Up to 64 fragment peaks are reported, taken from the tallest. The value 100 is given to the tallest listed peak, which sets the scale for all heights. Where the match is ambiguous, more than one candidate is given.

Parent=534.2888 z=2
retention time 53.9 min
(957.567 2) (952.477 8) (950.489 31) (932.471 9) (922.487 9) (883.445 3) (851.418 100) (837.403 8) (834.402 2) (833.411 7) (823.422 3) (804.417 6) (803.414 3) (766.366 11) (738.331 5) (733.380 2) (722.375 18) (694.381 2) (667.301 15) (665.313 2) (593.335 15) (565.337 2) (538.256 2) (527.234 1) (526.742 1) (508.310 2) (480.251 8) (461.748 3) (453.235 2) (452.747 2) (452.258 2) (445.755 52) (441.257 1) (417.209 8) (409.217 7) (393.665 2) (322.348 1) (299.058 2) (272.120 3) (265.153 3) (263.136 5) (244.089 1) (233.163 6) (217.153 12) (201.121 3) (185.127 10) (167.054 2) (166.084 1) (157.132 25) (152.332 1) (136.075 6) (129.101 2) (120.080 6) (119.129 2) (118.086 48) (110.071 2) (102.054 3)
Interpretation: ALTGHLEEVV 0.99
Mods: none | Formula: C47H78N12O16 | Precursor mass error: -2.6 ppm | Matched intensity: 64% | Cleavages seen: 6 of 9 | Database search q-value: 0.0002 | Protein match: Annexin A1 (ANXA1, P04083) | Location: 99-108 | Precursor neutral mass: 1066.563 Da | Cleavage: one end was not made by the enzyme
Ion assignments:
ion	m/z
y1	118.086
y2	217.153
y8	883.445
b2	185.127
b5	480.251
b6	593.335
b7	722.375
b8	851.418
b9	950.489
b8-H2O	833.411
b8-H2O++	417.209
b9-H2O	932.471
a2	157.132
a5	452.258
a6	565.337
a7	694.381
a8	823.422
a9	922.487
int LTGH	409.217
E immonium	102.054
H immonium	110.071

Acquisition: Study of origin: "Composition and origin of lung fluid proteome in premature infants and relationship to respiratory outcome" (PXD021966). Source organism: Homo sapiens. The sample: material: tracheal aspirate; clinical group: intubated premature infant with lung injury. Proteolysis was carried out with trypsin. Mass spectrometer Q Exactive, fragmentation HCD.